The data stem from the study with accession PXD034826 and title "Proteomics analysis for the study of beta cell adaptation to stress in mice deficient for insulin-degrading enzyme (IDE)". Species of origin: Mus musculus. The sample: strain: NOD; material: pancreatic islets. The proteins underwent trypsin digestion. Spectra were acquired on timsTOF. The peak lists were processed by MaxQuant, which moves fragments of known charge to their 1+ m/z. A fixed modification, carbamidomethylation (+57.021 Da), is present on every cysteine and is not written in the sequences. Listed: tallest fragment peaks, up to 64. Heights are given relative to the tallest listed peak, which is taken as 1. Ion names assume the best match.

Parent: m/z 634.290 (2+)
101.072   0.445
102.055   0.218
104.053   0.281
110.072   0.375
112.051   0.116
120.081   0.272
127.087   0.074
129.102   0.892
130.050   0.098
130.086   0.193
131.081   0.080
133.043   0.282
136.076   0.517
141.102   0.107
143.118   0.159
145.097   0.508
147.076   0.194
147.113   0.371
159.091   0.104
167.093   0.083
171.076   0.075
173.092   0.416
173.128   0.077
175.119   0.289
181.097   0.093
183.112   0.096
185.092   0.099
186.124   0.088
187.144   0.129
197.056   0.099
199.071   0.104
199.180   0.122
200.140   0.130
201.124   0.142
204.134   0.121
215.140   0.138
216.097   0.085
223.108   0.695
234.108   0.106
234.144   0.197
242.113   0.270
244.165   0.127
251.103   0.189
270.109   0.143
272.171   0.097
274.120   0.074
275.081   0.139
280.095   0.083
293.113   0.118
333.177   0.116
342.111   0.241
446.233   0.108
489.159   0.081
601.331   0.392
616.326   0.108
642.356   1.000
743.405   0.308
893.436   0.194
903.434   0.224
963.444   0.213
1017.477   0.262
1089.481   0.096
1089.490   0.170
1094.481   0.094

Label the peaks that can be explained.
immonium C(cam) (133.043), immonium Y (136.076), y(1) (175.119), a(2) (223.108), b(2) (251.103), y(2) (272.171), y(4) (446.233), y(6) (642.356), y(7) (743.405), y(8) (903.434), y(9) (1017.477)

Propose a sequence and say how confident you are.
1) SYNCTPVSSPR | 99%

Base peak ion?
m/z 642.356 is due to y(6), that is, the last 6 residues (PVSSPR), charge 1+.

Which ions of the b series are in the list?
b2.

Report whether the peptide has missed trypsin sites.
No.

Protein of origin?
Regulatory-associated protein of mTOR (Rptor, Q8K4Q0), residues 359 to 369.